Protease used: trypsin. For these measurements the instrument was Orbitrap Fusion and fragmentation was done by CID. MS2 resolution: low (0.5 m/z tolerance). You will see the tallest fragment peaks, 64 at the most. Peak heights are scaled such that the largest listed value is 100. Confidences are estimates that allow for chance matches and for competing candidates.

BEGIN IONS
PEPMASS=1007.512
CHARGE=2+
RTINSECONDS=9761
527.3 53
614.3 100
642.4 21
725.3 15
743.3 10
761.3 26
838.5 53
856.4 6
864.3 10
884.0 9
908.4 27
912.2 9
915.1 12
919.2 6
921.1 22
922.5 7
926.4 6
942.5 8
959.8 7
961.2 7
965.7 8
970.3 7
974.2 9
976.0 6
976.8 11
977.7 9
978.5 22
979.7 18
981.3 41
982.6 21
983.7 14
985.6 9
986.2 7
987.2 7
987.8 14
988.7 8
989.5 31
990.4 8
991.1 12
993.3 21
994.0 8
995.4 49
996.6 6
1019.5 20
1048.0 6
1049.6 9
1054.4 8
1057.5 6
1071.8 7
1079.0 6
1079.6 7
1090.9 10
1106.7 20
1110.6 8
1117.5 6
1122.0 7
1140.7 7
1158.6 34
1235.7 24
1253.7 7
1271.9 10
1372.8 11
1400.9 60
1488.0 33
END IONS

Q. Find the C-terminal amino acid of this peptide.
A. Arginine (R)

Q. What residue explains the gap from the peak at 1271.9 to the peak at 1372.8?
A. The spacing comes out at 100.9. That corresponds to threonine (T), residue mass 101.0.

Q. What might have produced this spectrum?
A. (+42.01)-MIGQK(+42.01)TLYSFFSPSPAR
Reliability: 99%

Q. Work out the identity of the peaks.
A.
y6: 614.3
b11: 1400.9
y5: 527.3
b7-H2O: 838.5
y9: 995.4
y10: 1158.6
b12: 1488.0
y8: 908.4
y7: 761.3
b10-H2O: 1235.7
y9-NH3: 978.5
y16++: 921.1
b5: 642.4
b8: 1019.5
b9: 1106.7
b6-H2O: 725.3
y12: 1372.8
y11: 1271.9
b6: 743.3
y10-H2O: 1140.7
b7: 856.4

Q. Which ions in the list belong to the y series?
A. y5, y6, y7, y8, y9, y10, y11, y12 and y16.

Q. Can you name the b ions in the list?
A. b5, b6, b7, b8, b9, b11 and b12.

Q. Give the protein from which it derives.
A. Uracil-DNA glycosylase (UNG, P13051), residues 1 to 17.

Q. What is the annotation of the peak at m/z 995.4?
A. That's y9 at m/z 995.4, in other words the last 9 residues (SFFSPSPAR), charge 1+.